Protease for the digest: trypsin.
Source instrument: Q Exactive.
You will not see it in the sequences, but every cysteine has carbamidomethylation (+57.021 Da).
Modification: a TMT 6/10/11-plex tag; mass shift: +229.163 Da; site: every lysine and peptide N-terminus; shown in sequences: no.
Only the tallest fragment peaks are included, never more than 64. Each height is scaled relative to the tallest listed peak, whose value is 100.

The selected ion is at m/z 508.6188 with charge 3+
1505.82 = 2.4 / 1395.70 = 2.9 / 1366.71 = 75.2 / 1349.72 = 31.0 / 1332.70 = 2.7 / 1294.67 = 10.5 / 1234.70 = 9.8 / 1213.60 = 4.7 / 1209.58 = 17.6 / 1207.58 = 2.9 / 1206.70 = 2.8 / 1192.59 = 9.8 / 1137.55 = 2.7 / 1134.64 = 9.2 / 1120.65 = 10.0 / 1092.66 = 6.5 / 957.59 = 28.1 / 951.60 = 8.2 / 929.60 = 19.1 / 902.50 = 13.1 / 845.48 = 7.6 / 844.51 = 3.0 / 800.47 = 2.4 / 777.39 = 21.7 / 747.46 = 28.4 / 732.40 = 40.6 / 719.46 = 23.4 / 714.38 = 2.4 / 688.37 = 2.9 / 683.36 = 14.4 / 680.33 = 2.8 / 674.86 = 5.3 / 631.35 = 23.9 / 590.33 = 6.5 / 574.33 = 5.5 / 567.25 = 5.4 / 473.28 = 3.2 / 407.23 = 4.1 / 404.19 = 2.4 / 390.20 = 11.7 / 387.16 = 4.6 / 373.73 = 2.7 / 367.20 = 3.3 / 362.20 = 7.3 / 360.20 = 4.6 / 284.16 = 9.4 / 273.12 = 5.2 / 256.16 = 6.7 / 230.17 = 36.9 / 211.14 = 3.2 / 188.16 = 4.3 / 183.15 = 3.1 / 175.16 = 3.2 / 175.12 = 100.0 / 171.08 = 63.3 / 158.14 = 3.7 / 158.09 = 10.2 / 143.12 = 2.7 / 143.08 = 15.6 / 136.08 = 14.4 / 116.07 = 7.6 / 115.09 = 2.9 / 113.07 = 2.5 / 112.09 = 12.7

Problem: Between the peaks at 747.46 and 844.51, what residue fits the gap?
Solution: The observed gap, 97.05, agrees with the residue mass of proline (P), 97.05.

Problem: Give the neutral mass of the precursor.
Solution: The neutral mass is 1522.835 Da, from (m/z − 1.00728) × 3.

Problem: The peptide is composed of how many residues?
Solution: Peptide length = 8 residues.

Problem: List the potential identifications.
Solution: CKPLYNDR
Chance of being right: 99%

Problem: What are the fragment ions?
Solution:
  112.09 imm(R-NH3)
  136.08 imm(Y)
  158.09 y1-NH3
  175.12 y1
  183.15 int(PL-CO)
  211.14 int(PL)
  230.17 whole tag
  273.12 y2-NH3
  362.20 a1
  387.16 y3-NH3
  390.20 b1
  404.19 y3
  567.25 y4
  680.33 y5
  719.46 a2
  747.46 b2
  777.39 y6
  844.51 b3
  929.60 a4
  957.59 b4
  1092.66 a5
  1120.65 b5
  1134.64 y7
  1206.70 a6
  1234.70 b6
  1332.70 b7-NH3
  1349.72 b7

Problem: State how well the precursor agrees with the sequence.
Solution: Calc. m/z 508.6183, error +0.9 ppm.

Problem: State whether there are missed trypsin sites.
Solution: The peptide contains none.